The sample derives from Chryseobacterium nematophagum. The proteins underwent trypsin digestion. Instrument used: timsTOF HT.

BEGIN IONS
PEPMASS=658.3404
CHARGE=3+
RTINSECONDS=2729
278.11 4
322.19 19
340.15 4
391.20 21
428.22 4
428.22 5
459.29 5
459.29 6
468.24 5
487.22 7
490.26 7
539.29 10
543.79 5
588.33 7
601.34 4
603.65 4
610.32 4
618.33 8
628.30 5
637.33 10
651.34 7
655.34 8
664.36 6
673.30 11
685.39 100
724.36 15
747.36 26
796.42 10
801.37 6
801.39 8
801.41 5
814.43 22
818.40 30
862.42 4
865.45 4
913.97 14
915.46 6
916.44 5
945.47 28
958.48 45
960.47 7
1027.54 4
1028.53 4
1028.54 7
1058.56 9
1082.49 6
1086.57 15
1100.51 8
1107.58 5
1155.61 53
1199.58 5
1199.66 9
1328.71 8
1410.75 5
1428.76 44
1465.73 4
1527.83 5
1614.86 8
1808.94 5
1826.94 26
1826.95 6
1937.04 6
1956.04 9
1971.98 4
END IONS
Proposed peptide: NYIVQEAPIMEPELQAK
Certainty: high, 99%
Next best: none
Mods: none | Monoisotopic mass: 1971.9976 Da | Backbone bonds with an ion: 12 of 16 | Precursor neutral mass: 1971.999 Da | Order taken from the database: N1-Y2, L14-K17
What each peak is:
- 278.11: b(2)
- 391.20: b(3)
- 428.22: int(VQEA)
- 459.29: y(4)
- 468.24: int(PELQ)
- 490.26: b(4)
- 539.29: int(PELQA)
- 588.33: y(5)
- 618.33: b(5)
- 685.39: y(6)
- 747.36: b(6)
- 796.42: y(7)-H2O
- 801.37: b(7)-NH3
- 814.43: y(7)
- 818.40: b(7)
- 915.46: b(8)
- 945.47: y(8)
- 1028.54: b(9)
- 1058.56: y(9)
- 1155.61: y(10)
- 1465.73: y(13)-H2O